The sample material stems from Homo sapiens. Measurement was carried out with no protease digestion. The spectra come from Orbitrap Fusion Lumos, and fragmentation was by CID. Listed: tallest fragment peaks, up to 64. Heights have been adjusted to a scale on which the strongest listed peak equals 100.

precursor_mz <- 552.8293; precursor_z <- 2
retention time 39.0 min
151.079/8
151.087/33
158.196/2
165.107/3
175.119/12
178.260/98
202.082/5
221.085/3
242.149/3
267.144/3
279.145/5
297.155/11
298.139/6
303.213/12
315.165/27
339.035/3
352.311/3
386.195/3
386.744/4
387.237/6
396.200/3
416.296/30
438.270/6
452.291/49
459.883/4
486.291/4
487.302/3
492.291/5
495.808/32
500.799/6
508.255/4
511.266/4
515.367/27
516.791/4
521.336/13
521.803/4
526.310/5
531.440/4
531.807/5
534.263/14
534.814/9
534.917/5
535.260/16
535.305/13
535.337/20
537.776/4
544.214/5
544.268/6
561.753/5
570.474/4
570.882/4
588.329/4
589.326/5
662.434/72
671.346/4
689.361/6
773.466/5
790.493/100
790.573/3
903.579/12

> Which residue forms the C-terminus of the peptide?
Arginine, written R.

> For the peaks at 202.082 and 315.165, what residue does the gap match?
The distance between the peaks is 113.083, which fits the residue mass of leucine or isoleucine (L/I), 113.084.

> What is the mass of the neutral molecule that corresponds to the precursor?
The neutral mass is 1103.644 Da, from (m/z − 1.00728) × 2.

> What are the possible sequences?
NSIQFVIKR, probability 0.99

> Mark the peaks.
175.119 → y1
202.082 → b2
242.149 → int(IQ)
297.155 → b3-H2O
298.139 → b3-NH3
303.213 → y2
315.165 → b3
387.237 → y6-NH3 2+
416.296 → y3
452.291 → y7 2+
495.808 → y8 2+
515.367 → y4
662.434 → y5
671.346 → b6-H2O
689.361 → b6
773.466 → y6-NH3
790.493 → y6
903.579 → y7

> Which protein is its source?
General transcription factor II-I repeat domain-containing protein 1 (GTF2IRD1, Q9UHL9), residues 631 to 639.

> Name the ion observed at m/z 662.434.
The ion y5 gives the peak at m/z 662.434; it corresponds to the last 5 residues (FVIKR), charge 1+.